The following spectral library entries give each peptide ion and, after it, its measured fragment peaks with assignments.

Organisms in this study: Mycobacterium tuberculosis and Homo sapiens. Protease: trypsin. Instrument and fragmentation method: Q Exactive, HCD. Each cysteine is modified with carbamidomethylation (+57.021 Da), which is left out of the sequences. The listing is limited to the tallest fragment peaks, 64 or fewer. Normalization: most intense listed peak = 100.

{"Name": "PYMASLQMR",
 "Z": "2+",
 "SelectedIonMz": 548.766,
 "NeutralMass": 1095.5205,
 "m_z": [101.071, 104.053, 110.071, 112.087, 115.087, 116.071, 119.049, 120.081, 129.102, 136.075, 158.092, 171.113, 173.128, 175.119, 181.097, 183.113, 183.149, 185.164, 198.123, 199.107, 200.139, 201.123, 219.112, 226.118, 229.117, 233.128, 242.150, 245.124, 261.123, 262.151, 267.115, 289.133, 290.116, 294.181, 299.139, 306.158, 325.186, 361.218, 392.161, 394.207, 399.180, 412.217, 417.189, 434.217, 453.283, 490.261, 495.252, 513.264, 551.294, 589.329, 634.333, 702.413, 703.417, 705.369, 741.430, 771.376, 803.462, 804.465, 836.410, 883.503, 900.516, 901.516, 921.523, 999.472],
 "I": [8, 6, 4, 5, 11, 7, 4, 9, 39, 84, 17, 9, 5, 39, 10, 6, 5, 5, 7, 7, 5, 12, 7, 41, 9, 100, 4, 10, 39, 8, 6, 7, 5, 4, 13, 4, 23, 20, 5, 6, 5, 5, 6, 5, 4, 32, 5, 6, 6, 28, 23, 12, 12, 45, 4, 15, 8, 9, 77, 4, 7, 9, 5, 43],
 "assignment": ["immonium Q", "immonium M", "", "immonium R-NH3", "", "", "", "", "", "immonium Y", "y1-NH3", "", "int SL-CO", "y1", "", "int SL-H2O", "", "", "", "", "", "int SL", "", "", "", "a2", "int LQ", "", "b2", "", "", "y2-NH3", "int MAS", "", "", "y2", "", "", "b3", "", "", "", "y3-NH3", "y3", "", "", "", "", "", "", "y5", "", "", "y6", "", "", "", "", "y7", "", "", "", "", "y8"]}
Estimated probability: 0.99

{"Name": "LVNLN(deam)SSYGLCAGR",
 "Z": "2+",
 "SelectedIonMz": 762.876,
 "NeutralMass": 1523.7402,
 "m_z": [101.071, 110.071, 120.081, 125.642, 125.651, 129.102, 133.043, 136.076, 141.102, 143.118, 147.112, 155.117, 159.091, 175.119, 183.112, 185.164, 200.139, 201.122, 213.159, 214.118, 215.139, 228.134, 232.140, 242.114, 242.150, 269.120, 295.178, 299.173, 303.175, 327.202, 333.446, 343.160, 395.263, 421.233, 463.208, 502.529, 502.608, 576.805, 633.305, 692.313, 717.345, 796.373, 800.407, 883.412, 947.466, 970.438, 971.429, 1085.464, 1198.540, 1295.561, 1312.595],
 "I": [9, 9, 43, 8, 6, 38, 7, 26, 5, 8, 12, 6, 6, 36, 8, 87, 58, 6, 56, 11, 6, 33, 12, 9, 11, 5, 8, 7, 7, 60, 5, 7, 6, 21, 12, 6, 11, 30, 39, 6, 8, 23, 19, 45, 9, 100, 24, 90, 31, 8, 38],
 "assignment": ["", "", "", "", "", "", "immonium C(cam)", "immonium Y", "", "", "", "", "", "y1", "", "a2", "int NL-CO", "", "b2", "int VN", "", "int NL", "y2", "", "", "", "", "", "y3", "b3", "", "int NLN(deam)", "", "", "y4", "", "", "", "y6", "", "", "y7", "", "y8", "", "y9", "", "y10", "y11", "y12-NH3", "y12"]}
Estimated probability: 0.99